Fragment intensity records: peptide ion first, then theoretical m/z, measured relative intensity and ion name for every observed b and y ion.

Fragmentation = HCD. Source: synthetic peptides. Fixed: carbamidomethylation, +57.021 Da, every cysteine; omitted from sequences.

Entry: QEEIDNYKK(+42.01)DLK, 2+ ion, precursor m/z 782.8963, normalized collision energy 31
147.11[43] = y1; 258.11[39] = b2; 260.20[80] = y2; 375.22[29] = y3; 387.15[44] = b3
475.77[18] = y7 2+; 500.24[3] = b4; 533.28[18] = y8 2+; 545.33[55] = y4; 589.82[17] = y9 2+
654.35[22] = y10 2+; 673.42[35] = y5; 709.84[5] = b11 2+; 718.87[29] = y11 2+; 836.49[35] = y6
950.53[54] = y7; 1020.46[4] = b8; 1065.56[100] = y8; 1178.64[44] = y9; 1305.60[10] = b10
1307.68[48] = y10; 1418.68[3] = b11; 1436.73[4] = y11

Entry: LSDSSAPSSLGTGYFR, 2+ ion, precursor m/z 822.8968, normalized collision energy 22
175.12[2] = y1; 201.12[2] = b2; 316.15[3] = b3; 322.19[3] = y2; 403.18[3] = b4
490.21[4] = b5; 542.27[4] = y4; 542.77[5] = y10 2+; 561.25[28] = b6; 578.29[2] = y11 2+
643.32[2] = y5; 665.33[2] = y13 2+; 700.34[16] = y6; 722.84[4] = y14 2+; 745.34[2] = b8
766.35[3] = y15 2+; 813.43[5] = y7; 832.37[2] = b9; 900.46[4] = y8; 945.45[5] = b10
987.49[3] = y9; 1002.47[1] = b11; 1084.54[100] = y10; 1103.52[2] = b12; 1155.58[14] = y11
1242.61[6] = y12; 1329.64[2] = y13; 1444.67[1] = y14

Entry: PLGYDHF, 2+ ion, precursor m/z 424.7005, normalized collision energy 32
166.09[44] = y1; 211.14[22] = b2; 268.17[4] = b3; 303.15[100] = y2; 418.17[29] = y3
546.26[15] = b5; 581.24[7] = y4; 638.26[72] = y5; 751.34[50] = y6

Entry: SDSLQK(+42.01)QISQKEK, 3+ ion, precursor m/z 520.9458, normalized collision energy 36
147.11[22] = y1; 203.07[74] = b2; 276.16[21] = y2; 290.10[30] = b3; 310.17[3] = y5 2+
403.18[2] = b4; 404.25[32] = y3; 515.80[33] = y8 2+; 532.31[17] = y4; 579.83[23] = y9 2+
619.34[100] = y5; 636.37[22] = y10 2+; 679.89[39] = y11 2+; 732.43[56] = y6; 737.40[13] = y12 2+
860.48[40] = y7; 1030.59[53] = y8; 1158.65[10] = y9

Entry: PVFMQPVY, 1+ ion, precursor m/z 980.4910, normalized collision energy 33
182.08[3] = y1; 197.13[70] = b2; 281.15[11] = y2; 344.20[100] = b3; 378.20[26] = y3
475.24[30] = b4; 506.26[5] = y4; 603.30[31] = b5; 700.35[6] = b6; 799.42[2] = b7

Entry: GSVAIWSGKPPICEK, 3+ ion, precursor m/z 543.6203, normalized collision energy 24
145.06[6] = b2; 147.11[2] = y1; 244.13[10] = b3; 315.17[15] = b4; 372.19[8] = y6 2+
428.25[4] = b5; 436.19[1] = y3; 464.75[4] = y8 2+; 508.27[14] = y9 2+; 601.31[57] = y10 2+
646.32[3] = y5; 657.85[50] = y11 2+; 693.37[100] = y12 2+; 742.90[27] = y13 2+; 743.38[32] = y6
758.38[1] = b8; 928.49[2] = y8; 1015.52[4] = y9; 1201.60[1] = y10

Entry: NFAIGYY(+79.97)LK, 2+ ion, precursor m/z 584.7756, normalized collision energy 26
147.11[4] = y1; 260.20[3] = y2; 262.12[62] = b2; 333.16[70] = b3; 418.70[4] = y6 2+
446.24[5] = b4; 503.23[7] = y3; 527.75[1] = y8 2+; 666.29[9] = y4; 723.31[100] = y5
836.40[65] = y6; 907.43[87] = y7; 1054.50[1] = y8

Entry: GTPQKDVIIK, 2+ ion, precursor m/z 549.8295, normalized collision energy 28
147.11[6] = y1; 159.08[4] = b2; 260.20[4] = y2; 470.79[100] = y8 2+; 472.35[3] = y4
521.32[1] = y9 2+; 587.38[2] = y5; 627.31[1] = b6; 715.47[4] = y6; 726.38[1] = b7
839.46[4] = b8; 843.53[2] = y7; 940.58[9] = y8; 952.55[2] = b9

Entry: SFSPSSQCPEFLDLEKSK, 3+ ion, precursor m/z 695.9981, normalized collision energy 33
147.11[7] = y1; 234.14[20] = y2; 235.11[100] = b2; 302.69[2] = y5 2+; 322.14[26] = b3
360.20[3] = y6 2+; 362.24[24] = y3; 416.74[5] = y7 2+; 490.28[5] = y8 2+; 491.28[18] = y4
603.32[12] = y10 2+; 604.37[34] = y5; 683.34[16] = y11 2+; 719.39[57] = y6; 747.37[3] = y12 2+
790.88[11] = y13 2+; 832.48[34] = y7; 834.40[22] = y14 2+; 882.93[52] = y15 2+; 926.44[32] = y16 2+
926.92[30] = b16 2+; 979.55[35] = y8; 1108.59[8] = y9; 1205.64[71] = y10; 1365.67[18] = y11
1493.73[2] = y12

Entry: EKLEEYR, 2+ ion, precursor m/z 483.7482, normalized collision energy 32
175.12[11] = y1; 258.14[4] = b2; 338.18[28] = y2; 371.23[7] = b3; 419.23[12] = y6 2+
467.22[23] = y3; 596.27[59] = y4; 709.35[100] = y5

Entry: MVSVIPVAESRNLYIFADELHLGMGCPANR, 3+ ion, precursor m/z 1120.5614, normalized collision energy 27
175.12[9] = y1; 417.22[27] = b4; 457.25[18] = y4; 530.30[18] = b5; 556.76[36] = y10 2+
613.30[9] = y11 2+; 674.30[18] = y6; 677.82[9] = y12 2+; 862.37[64] = y8; 975.45[27] = y9
1112.51[45] = y10; 1193.12[27] = b21 2+; 1249.66[27] = b22 2+; 1343.69[18] = b24 2+; 1415.69[100] = y25 2+
1472.23[18] = y26 2+; 1565.28[18] = y28 2+

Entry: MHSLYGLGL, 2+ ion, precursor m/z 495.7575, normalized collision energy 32
132.10[60] = y1; 189.12[100] = y2; 269.11[33] = b2; 302.21[2] = y3; 356.14[27] = b3
469.22[12] = b4; 632.29[10] = b5; 689.31[58] = b6; 802.39[13] = b7; 859.41[12] = b8

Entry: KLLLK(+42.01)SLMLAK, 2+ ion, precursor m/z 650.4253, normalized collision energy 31
147.11[33] = y1; 218.15[45] = y2; 242.19[18] = b2; 331.23[22] = y3; 355.27[18] = b3
419.79[2] = b7 2+; 462.27[16] = y4; 468.35[14] = b4; 473.29[7] = y8 2+; 485.31[3] = b8 2+
529.84[11] = y9 2+; 541.85[1] = b9 2+; 575.36[10] = y5; 586.38[1] = y10 2+; 638.46[16] = b5
662.39[43] = y6; 725.49[7] = b6; 832.50[56] = y7; 838.58[26] = b7; 945.58[65] = y8
969.62[49] = b8; 1058.66[100] = y9; 1082.70[30] = b9; 1153.74[22] = b10; 1171.75[47] = y10

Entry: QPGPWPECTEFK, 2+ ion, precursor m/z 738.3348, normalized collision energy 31
147.11[10] = y1; 226.12[3] = b2; 294.18[18] = y2; 423.22[3] = y3; 455.70[2] = y7 2+
524.27[3] = y4; 597.27[3] = y9 2+; 625.78[2] = y10 2+; 674.31[4] = y11 2+; 684.30[11] = y5
813.34[4] = y6; 910.40[100] = y7; 1096.48[7] = y8; 1193.53[3] = y9; 1250.55[12] = y10